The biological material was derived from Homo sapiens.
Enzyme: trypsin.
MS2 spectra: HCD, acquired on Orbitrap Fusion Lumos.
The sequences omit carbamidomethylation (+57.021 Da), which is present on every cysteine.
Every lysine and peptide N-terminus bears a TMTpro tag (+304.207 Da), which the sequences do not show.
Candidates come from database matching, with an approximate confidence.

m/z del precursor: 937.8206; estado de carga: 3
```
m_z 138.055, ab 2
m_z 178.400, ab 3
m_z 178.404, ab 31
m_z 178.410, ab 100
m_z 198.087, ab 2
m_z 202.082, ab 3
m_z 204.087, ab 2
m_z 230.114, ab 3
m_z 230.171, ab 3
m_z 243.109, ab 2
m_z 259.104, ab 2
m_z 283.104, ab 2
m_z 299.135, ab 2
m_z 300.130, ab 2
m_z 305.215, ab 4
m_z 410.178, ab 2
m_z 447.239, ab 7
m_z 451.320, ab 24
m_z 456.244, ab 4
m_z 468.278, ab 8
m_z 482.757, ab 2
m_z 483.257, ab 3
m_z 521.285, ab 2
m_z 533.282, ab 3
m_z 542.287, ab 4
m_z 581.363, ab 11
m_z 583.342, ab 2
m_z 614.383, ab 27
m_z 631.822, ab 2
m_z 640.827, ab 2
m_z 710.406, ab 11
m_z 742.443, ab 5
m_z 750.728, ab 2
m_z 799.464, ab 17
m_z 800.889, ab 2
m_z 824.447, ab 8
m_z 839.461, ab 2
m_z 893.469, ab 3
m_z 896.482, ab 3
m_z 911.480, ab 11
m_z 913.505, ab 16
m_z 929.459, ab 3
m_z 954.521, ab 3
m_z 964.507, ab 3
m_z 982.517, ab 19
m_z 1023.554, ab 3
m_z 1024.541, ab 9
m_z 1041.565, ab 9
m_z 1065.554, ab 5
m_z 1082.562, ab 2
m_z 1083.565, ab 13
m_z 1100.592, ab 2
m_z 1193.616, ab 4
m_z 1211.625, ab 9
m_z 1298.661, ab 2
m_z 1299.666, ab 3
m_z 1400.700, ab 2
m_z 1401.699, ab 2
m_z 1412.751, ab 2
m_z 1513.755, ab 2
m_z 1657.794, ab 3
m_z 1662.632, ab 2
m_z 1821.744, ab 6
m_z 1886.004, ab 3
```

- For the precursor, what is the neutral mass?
  The m/z less the proton mass (1.00728), all multiplied by 3, is 2810.440 Da.

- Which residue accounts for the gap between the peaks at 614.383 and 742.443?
  A residue mass of 128.059, that of glutamine (Q), matches the observed gap of 128.060.

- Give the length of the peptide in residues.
  It contains 20 residues.

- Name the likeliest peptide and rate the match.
  YLENSATQSTNSGIQNGQYK
Match probability: 99%
Lower-ranked matches: none found

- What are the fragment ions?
  614.38: y2
451.32: y1
982.52: b6
799.46: y4
913.51: y5
1083.57: b7
581.36: b2
911.48: b5
710.41: b3
1041.57: y6
1024.54: y6-NH3
1211.63: b8
468.28: b1
824.45: b4
1065.55: b7-H2O
742.44: y3
1193.62: b8-H2O
305.22: whole tag
893.47: b5-H2O
230.11: internal TQ
1657.79: b13
896.48: y5-NH3
964.51: b6-H2O
202.08: internal NS
954.52: a6
259.10: internal NSG
300.13: internal QNG
243.11: internal QN
1298.66: b9
1412.75: y10
1513.76: b11
521.29: y6++